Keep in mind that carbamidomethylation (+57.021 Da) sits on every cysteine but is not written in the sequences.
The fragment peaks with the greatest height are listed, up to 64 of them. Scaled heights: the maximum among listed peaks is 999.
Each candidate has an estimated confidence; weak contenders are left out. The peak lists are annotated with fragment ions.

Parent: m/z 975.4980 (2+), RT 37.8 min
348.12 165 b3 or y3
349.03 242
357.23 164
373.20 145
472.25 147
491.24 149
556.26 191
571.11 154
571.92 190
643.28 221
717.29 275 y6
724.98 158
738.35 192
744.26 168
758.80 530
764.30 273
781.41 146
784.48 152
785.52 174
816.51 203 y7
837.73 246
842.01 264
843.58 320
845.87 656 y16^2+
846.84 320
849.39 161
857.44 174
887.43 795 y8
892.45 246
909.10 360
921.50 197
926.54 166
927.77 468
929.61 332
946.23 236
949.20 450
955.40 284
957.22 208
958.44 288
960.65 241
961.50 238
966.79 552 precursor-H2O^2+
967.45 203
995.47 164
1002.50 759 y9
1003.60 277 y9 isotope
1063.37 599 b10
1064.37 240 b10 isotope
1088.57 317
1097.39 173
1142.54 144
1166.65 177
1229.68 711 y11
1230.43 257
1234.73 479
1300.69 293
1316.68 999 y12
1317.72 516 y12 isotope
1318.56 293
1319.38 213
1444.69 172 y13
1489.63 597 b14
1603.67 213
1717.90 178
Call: MESASKSNLDAVQQLNSK
Confidence: 99%
Modified residues: none | Formula: C79H136N24O31S | Calculated monoisotopic mass: 1948.9524 Da | Share of listed intensity explained: 39% | Bond coverage: 9 of 17 | Stretches of unproven order: M1-E2, S3-S5, N8-L9, L15-K18

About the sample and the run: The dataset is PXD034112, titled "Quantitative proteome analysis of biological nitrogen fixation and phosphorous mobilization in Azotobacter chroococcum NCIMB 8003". Proteins were proteolysed with trypsin. Acquisition: CID on Orbitrap Fusion. Fragment masses are of low resolution, good to about 0.5 m/z.